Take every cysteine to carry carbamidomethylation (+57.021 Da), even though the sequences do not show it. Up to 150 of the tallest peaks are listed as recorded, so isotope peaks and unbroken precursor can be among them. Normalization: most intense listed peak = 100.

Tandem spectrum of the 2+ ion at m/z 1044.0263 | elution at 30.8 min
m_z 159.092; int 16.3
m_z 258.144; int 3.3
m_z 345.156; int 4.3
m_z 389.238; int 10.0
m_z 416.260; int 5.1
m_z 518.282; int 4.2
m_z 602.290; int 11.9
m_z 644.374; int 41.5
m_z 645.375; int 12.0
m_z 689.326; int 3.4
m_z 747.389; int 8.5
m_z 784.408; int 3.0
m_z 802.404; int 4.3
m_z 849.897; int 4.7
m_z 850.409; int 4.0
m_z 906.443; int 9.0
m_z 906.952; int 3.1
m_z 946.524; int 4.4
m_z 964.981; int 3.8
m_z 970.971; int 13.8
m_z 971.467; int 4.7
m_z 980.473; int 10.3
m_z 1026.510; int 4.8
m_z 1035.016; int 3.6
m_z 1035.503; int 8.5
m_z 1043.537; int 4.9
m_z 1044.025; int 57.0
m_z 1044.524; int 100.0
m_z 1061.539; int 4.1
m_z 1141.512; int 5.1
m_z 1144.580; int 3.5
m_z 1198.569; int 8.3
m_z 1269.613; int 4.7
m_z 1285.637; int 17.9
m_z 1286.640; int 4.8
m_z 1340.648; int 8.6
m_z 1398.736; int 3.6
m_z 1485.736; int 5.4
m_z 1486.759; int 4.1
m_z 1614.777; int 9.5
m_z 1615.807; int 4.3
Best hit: TGWKESISHDKATQELEK [0.99]
Formula: C90H143N25O32
Monoisotopic mass: 2086.0331 Da
Organism: Dreissena polymorpha
Measured neutral mass: 2086.038 Da
Stretches of unproven order: T1-G2, S8-H9, T13-Q14
Fragment annotation: {"389.238": "y3+", "518.282": "y4+", "747.389": "y6+", "946.524": "y8+", "1061.539": "y9+", "1285.637": "y11+", "1398.736": "y12+", "1485.736": "y13+", "1614.777": "y14+", "964.981": "y16++", "345.156": "b3+", "602.290": "b5+", "689.326": "b6+", "802.404": "b7+", "1026.510": "b9+", "1141.512": "b10+", "1269.613": "b11+", "1340.648": "b12+", "849.897": "b15++", "906.443": "b16++", "970.971": "b17++", "258.144": "y2-H2O+", "784.408": "b7-H2O+", "1035.016": "p-H2O++", "1035.503": "p-NH3++", "1044.025": "p++", "159.092": "imm(W)", "906.952": "b16++ iso1", "971.467": "b17++ iso1", "1044.524": "p++ iso1", "1286.640": "y11+ iso1"}

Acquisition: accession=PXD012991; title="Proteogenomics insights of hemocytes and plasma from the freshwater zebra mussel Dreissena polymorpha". The origin of the sample is Dreissena polymorpha. Proteins were cut into peptides with trypsin. What were the spectra measured on? Q Exactive.